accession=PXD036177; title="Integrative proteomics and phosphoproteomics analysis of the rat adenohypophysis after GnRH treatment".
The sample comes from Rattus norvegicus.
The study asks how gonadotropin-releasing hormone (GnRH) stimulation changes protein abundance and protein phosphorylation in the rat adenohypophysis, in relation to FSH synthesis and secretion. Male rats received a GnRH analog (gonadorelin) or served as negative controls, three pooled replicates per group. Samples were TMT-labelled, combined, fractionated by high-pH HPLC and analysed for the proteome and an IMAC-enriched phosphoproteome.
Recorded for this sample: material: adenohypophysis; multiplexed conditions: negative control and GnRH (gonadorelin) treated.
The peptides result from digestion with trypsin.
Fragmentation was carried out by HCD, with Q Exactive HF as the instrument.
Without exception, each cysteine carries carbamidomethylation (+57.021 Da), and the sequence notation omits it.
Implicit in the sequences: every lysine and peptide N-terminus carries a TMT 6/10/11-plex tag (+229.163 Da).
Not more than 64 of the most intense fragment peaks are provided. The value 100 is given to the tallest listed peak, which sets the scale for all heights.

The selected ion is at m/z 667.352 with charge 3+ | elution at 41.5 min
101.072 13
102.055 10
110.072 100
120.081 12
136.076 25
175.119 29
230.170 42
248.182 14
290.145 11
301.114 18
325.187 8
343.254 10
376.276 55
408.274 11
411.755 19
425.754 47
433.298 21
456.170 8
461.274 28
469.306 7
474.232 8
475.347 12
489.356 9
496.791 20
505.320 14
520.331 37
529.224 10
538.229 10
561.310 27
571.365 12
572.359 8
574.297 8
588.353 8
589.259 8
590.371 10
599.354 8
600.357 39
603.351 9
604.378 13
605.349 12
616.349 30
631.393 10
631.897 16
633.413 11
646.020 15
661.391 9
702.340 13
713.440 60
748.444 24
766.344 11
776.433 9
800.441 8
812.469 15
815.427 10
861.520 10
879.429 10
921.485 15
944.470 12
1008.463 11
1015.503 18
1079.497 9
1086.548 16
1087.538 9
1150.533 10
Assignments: 175.119 (y1 +R); 538.229 (y4 +M(+15.99)ES); 766.344 (y6 +LD); 879.429 (y7 +I); 1008.463 (y8 +E); 1079.497 (y9 +A); 1150.533 (y10 +A); 343.254 (b1 +I); 600.357 (b3 +QE); 713.440 (b4 +L); 425.754 (b5(2+) +H); 461.274 (b6(2+) +A); 496.791 (b7(2+) +A); 561.310 (b8(2+) +E); 474.232 (y4-64); 589.259 (y5-64); 702.340 (y6-64); 815.427 (y7-64); 944.470 (y8-64); 1015.503 (y9-64); 1086.548 (y10-64); 572.359 (a3); 646.020 (parent-64(3+)); 101.072 (imm Q); 102.055 (imm E); 110.072 (imm H); 230.170 (cleaved tag)
Putative peptide: IQELHAAEILDM(+15.99)ESR (prob. 0.99)
Chemical formula: C82[13C]4H143N22[15N]O29S; Bonds covered: 10 of 14; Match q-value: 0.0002; Order not fixed by the main ion series: Q2-E3, L10-D11, M12-S14